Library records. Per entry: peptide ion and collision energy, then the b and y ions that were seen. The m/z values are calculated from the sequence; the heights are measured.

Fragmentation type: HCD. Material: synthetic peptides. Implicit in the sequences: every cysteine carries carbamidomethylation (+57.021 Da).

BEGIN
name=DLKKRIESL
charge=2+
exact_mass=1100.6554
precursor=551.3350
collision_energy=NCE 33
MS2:
132.1019[16] y1
219.1339[16] y2
229.1183[6] b2
437.2794[84] y7++
442.2716[28] b7++
485.3082[5] b4
493.8215[85] y8++
617.3617[31] y5
641.4093[5] b5
745.4567[100] y6
873.5516[56] y7
883.5359[11] b7
END

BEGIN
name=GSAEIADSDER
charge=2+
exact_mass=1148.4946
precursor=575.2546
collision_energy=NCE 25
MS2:
145.0608[3] b2
175.1190[2] y1
216.0979[3] b3
304.1616[10] y2
345.1405[35] b4
346.6459[1] y6++
403.1880[3] y7++
419.1885[3] y3
458.2245[17] b5
467.7093[2] y8++
503.2278[5] y9++
506.2205[12] y4
529.2617[5] b6
546.7438[1] y10++
621.2474[34] y5
644.2886[1] b7
692.2845[100] y6
731.3206[1] b8
805.3687[46] y7
846.3476[1] b9
934.4113[13] y8
1005.4484[4] y9
END

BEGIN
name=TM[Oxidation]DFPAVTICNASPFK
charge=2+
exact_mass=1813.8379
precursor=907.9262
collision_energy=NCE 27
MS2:
147.1128[2] y1
249.0903[28] b2
294.1812[1] y2
364.1173[65] b3
391.2340[14] y3
478.2660[6] y4
511.1857[35] b4
549.3031[3] y5
608.2385[2] b5
652.8370[9] y12++
663.3461[3] y6
679.2756[4] b6
726.3712[4] y13++
778.3440[7] b7
823.3767[13] y7
879.3917[2] b8
936.4608[9] y8
992.4758[1] b9
1037.5084[36] y9
1136.5769[12] y10
1207.6140[8] y11
1304.6667[100] y12
1337.5864[1] b12
1424.6184[1] b13
1451.7351[6] y13
1566.7621[11] y14
END